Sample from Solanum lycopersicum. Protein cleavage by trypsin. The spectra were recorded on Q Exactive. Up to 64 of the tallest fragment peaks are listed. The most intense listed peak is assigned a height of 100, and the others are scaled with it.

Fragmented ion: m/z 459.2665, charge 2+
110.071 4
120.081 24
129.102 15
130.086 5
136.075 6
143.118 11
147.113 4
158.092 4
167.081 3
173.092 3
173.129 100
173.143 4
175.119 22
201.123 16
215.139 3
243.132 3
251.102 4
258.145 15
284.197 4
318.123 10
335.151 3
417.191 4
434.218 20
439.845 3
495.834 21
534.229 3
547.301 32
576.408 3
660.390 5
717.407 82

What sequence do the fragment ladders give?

For precursor m/z 459.2665 and charge 2+: neutral mass 916.518 Da.

y ions read from the C-terminal end; the starting point is water plus a proton (19.018):
y1 175.119: +156.101 = R
y2 335.151: +160.032 = C(+57.02)
y3 434.218: +99.067 = V
y4 547.301: +113.083 = L/I
y5 660.390: +113.089 = L/I
y6 717.407: +57.017 = G
The last y ion falls 200.12 short of MH+, which corresponds to a gap, perhaps L/I + S, or T + V

b series, read from the N-terminus, starting from a proton (1.007):
b2 201.123: +200.116 = a gap, perhaps L/I + S, or T + V
b3 258.145: +57.022 = G

Partial sequence: {200.116}GLLVC(+57.02)R. Each L may be isoleucine.

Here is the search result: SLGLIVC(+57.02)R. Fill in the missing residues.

- SL: calculated 200.116, observed 200.116
Peptide mass: 916.516 Da (calculated).

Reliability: 99%
Annotation: y1-NH3 = 158.092 | a2 = 173.129 | y1 = 175.119 | b2 = 201.123 | b3 = 258.145 | internal-LGL = 284.197 | y2-NH3 = 318.123 | y2 = 335.151 | y3-NH3 = 417.191 | y3 = 434.218 | y4 = 547.301 | y5 = 660.390 | y6 = 717.407